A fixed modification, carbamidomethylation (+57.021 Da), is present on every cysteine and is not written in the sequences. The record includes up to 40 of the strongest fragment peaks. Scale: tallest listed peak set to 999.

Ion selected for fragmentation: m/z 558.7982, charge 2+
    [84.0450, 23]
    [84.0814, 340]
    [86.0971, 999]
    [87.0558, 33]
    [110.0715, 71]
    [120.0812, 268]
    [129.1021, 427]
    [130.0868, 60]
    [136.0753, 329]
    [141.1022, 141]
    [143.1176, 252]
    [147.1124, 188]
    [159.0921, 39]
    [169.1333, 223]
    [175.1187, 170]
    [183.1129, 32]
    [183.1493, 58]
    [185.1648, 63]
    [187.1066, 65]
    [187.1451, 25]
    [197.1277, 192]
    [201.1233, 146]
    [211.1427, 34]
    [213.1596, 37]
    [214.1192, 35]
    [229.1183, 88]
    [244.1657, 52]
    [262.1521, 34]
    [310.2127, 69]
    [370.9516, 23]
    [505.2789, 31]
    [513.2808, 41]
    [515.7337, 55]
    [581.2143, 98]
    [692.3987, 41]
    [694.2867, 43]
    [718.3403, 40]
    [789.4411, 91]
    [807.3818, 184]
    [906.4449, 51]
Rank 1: IPVLLCCNK (prob. 99%)
Modifications: only the fixed ones
Chemical formula: C48H85N13O13S2
Theoretical neutral mass: 1115.5831 Da
Error: -1.1 ppm
Precursor neutral mass: 1115.582 Da
Order not fixed by the main ion series: I1-P2, C6-N8
Peak labels: immonium L/I = 86.0971, y1-H2O = 129.1021, immonium K-NH3 = 84.0814, y1 = 147.1124, y6 = 807.3818, y4 = 581.2143, b3 = 310.2127, y1-NH3 = 130.0868, a2 = 183.1493, y7 = 906.4449, b2 = 211.1427, immonium N = 87.0558

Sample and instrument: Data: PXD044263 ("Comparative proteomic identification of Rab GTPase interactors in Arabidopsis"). The sample was taken from Arabidopsis thaliana. The sample: strain: Col-0; material: roots; treatment: naphthyl acetic acid; dose: 5 µM; time: 3 days after treatment (17 days growth); medium: 0.3x Murashige and Skoog, 1% sucrose, liquid; extract: anti-GFP co-immunoprecipitation of crosslinked microsomes. Proteins were proteolysed with trypsin. Spectra were acquired on Q Exactive.